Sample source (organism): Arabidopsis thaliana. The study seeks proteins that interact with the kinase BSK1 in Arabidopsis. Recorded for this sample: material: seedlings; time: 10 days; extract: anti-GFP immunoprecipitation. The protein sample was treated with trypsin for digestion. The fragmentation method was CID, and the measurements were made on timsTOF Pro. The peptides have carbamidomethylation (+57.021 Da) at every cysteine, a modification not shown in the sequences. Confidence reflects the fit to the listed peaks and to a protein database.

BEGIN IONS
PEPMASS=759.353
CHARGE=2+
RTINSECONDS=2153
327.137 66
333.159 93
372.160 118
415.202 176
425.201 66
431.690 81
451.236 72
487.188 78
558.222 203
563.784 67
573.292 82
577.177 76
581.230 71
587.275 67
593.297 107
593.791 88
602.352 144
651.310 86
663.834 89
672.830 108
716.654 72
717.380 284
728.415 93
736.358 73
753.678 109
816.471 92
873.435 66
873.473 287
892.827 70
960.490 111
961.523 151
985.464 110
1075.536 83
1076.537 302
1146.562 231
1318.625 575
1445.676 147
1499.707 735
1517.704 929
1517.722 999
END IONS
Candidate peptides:
- AQGDADSGVDRLWQ (confidence 0.99)
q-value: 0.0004 | Residues whose order the peaks leave open: A1-Q2, G3-D4, G8-V9, R11-L12, W13-Q14
Labelled peaks:
- y2, 333.159
- b4, 372.160
- b6, 558.222
- y4, 602.352
- y12-NH3^2, 651.310
- y5, 717.380
- y7, 873.473
- y9, 1075.536
- y10, 1146.562
- y12, 1318.625
- p, 1517.722